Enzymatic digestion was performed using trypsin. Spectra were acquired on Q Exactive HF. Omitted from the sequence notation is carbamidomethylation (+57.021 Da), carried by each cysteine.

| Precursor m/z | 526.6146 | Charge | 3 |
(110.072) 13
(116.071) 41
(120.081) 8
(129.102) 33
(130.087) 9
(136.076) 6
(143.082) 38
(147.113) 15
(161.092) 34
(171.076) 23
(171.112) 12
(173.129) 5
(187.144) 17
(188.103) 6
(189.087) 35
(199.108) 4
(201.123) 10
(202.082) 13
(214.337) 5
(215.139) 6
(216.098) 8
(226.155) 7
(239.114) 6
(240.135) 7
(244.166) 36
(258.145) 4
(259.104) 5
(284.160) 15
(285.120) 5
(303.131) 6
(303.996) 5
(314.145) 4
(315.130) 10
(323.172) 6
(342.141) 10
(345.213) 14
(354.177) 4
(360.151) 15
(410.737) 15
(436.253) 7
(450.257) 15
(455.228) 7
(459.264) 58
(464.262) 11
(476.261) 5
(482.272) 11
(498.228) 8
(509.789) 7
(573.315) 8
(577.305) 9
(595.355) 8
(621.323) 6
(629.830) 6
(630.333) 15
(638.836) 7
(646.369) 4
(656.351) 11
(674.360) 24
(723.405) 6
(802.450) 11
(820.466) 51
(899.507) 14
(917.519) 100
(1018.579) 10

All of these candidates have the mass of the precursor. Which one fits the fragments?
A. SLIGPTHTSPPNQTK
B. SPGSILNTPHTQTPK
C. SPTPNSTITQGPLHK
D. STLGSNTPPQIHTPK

Option D: STLGSNTPPQIHTPK.

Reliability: near certain
Assignments:
| m/z | ion |
|---|---|
| 147.113 | y1 |
| 244.166 | y2 |
| 345.213 | y3 |
| 482.272 | y4 |
| 595.355 | y5 |
| 820.466 | y7 |
| 410.737 | y7^2 |
| 917.519 | y8 |
| 459.264 | y8^2 |
| 509.789 | y9^2 |
| 638.836 | y12^2 |
| 189.087 | b2 |
| 129.102 | y1-H2O |
| 130.087 | y1-NH3 |
| 226.155 | y2-H2O |
| 464.262 | y4-H2O |
| 802.450 | y7-H2O |
| 899.507 | y8-H2O |
| 450.257 | y8-H2O^2 |
| 629.830 | y12-H2O^2 |
| 171.076 | b2-H2O |
| 284.160 | b3-H2O |
| 161.092 | a2 |
| 171.112 | int LG |
| 187.144 | int TL-CO |
| 188.103 | int NT-CO |
| 199.108 | int TP |
| 202.082 | int SN |
| 215.139 | int TL |
| 216.098 | int NT |
| 239.114 | int HT |
| 240.135 | int LGS-H2O |
| 258.145 | int LGS |
| 259.104 | int GSN |
| 285.120 | int SNT-H2O |
| 303.131 | int SNT |
| 323.172 | int PPQ |
| 360.151 | int GSNT |
| 436.253 | int PPQI |
| 476.261 | int PQIH |
| 573.315 | int PPQIH |
| 577.305 | int PQIHT |
| 674.360 | int PPQIHT |
| 110.072 | immonium H |